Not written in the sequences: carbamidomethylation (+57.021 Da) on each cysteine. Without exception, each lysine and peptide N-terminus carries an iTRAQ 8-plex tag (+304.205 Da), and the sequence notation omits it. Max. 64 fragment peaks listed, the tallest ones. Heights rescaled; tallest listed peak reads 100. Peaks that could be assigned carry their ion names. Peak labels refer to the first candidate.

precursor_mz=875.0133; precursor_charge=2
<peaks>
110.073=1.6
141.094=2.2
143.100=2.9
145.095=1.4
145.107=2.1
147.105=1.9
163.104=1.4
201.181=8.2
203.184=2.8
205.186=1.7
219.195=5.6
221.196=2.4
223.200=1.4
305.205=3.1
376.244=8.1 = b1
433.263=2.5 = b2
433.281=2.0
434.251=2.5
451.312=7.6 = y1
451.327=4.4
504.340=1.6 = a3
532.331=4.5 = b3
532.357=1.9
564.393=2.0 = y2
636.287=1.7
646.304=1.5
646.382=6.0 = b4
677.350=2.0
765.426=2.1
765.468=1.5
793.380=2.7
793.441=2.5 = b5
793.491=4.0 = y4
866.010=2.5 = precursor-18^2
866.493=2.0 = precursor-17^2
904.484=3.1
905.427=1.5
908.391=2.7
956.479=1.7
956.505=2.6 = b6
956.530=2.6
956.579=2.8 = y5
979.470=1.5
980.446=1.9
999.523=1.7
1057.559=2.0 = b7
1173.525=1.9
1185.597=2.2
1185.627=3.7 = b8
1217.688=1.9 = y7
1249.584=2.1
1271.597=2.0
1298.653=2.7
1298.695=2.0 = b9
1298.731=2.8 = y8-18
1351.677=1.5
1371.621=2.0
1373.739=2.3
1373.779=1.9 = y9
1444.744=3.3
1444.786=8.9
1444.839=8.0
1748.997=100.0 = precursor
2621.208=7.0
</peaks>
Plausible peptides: {"AGVNFYTQIK": "very strong"}
Chemical formula: C67[13C]14H129N19[15N]2O21
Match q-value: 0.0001

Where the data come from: The material is from Arachis hypogaea. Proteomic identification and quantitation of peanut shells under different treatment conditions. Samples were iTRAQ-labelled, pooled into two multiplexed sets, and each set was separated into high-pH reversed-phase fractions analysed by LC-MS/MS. The digesting enzyme was trypsin. Tandem mass spectra were obtained on TripleTOF 5600.